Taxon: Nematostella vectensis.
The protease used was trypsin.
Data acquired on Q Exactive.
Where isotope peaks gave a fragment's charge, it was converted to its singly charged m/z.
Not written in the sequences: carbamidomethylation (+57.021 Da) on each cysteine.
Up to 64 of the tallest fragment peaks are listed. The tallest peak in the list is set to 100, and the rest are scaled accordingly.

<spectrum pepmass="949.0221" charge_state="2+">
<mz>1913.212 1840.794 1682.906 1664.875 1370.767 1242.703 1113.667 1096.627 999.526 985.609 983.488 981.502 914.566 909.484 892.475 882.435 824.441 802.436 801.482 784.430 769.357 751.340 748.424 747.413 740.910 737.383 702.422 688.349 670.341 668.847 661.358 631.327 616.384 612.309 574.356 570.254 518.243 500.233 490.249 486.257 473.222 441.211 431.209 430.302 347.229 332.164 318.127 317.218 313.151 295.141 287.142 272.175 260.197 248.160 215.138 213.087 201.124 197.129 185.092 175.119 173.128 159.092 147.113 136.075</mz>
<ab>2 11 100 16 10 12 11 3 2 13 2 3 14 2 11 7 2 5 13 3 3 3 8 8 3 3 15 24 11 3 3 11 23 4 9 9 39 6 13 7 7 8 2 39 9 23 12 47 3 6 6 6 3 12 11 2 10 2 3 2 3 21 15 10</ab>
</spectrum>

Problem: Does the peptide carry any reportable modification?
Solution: Nope.

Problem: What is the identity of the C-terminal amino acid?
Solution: K, lysine.

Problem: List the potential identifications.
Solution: LTPSQQEQALVQNLVTK
Reliability: near certain, 99%

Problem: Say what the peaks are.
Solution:
147.113 y1+
248.160 y2+
347.229 y3+
574.356 y5+
801.482 y7+
914.566 y8+
985.609 y9+
1113.667 y10+
1242.703 y11+
1370.767 y12+
1682.906 y15+
892.475 y16++
215.138 b2+
983.488 b9+
1096.627 y10-NH3+
740.910 y13-H2O++
784.430 y14-H2O++
197.129 b2-H2O+
173.128 int. VT-CO
185.092 int. PS
201.124 int. VT
295.141 int. PSQ-H2O
313.151 int. PSQ
441.211 int. PSQQ
570.254 int. PSQQE

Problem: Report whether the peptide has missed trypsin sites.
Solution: None were missed.

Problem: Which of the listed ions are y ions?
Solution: y1, y2, y3, y5, y7, y8, y9, y10, y11, y12, y15 and y16.

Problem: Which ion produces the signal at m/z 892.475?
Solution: That's y16++ at m/z 892.475, in other words the last 16 residues (TPSQQEQALVQNLVTK), charge 2+.